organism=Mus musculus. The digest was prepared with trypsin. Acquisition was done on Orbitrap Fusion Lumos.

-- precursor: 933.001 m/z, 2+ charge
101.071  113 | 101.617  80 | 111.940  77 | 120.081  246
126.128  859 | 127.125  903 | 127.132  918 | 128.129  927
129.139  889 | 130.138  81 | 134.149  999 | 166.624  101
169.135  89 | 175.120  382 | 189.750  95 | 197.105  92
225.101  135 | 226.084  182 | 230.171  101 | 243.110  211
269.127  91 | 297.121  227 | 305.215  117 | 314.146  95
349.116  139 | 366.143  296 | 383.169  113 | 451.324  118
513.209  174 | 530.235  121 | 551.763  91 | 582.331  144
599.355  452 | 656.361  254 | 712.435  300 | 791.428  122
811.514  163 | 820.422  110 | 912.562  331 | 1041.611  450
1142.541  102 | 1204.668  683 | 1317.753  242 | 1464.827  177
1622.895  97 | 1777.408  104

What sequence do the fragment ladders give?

Neutral mass 1863.987 Da (precursor m/z 933.001, 2+).

We read the y series from the C-terminus, starting from water plus a proton (19.018):
y1 175.120: +156.102 = R
y? 599.355: +424.235 = a stretch of undetermined residues
y? 712.435: +113.080 = L/I
y? 811.514: +99.079 = V
y? 912.562: +101.048 = T
y? 1041.611: +129.049 = E
y? 1204.668: +163.057 = Y
y? 1317.753: +113.085 = L/I
y? 1464.827: +147.074 = F
y? 1622.895: +158.068 = a gap consistent with A + S, or G + T
Remainder from the last y ion to MH+: 242.10 = a gap consistent with N + Q

The b ladder begins at 1.007 (a proton) and is read from the N-terminus:
b2 243.110: +242.103 = a gap consistent with N + Q
b3 314.146: +71.036 = A

b 314.146 plus y 1464.827 differs from the neutral mass plus two protons by 87.03 = S

What the steps support is {242.103}ASFLYETVL{424.235}R; they leave the rest open. Read L as L or I.

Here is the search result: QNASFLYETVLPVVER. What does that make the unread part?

Gap 242.103 -> QN (242.102)
Gap 424.235 -> PVVE (424.232)
Peptide mass: 1863.973 Da (calculated).

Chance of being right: 0.99
Peak identities: [(175.120, "y1"), (599.355, "y5"), (712.435, "y6"), (811.514, "y7"), (912.562, "y8"), (1041.611, "y9"), (1204.668, "y10"), (1317.753, "y11"), (1464.827, "y12"), (1622.895, "y14"), (243.110, "b2"), (314.146, "b3"), (582.331, "y5-NH3"), (225.101, "b2-H2O"), (226.084, "b2-NH3"), (297.121, "b3-NH3"), (383.169, "b4-H2O"), (530.235, "b5-H2O"), (101.071, "a1"), (120.081, "imm. F")]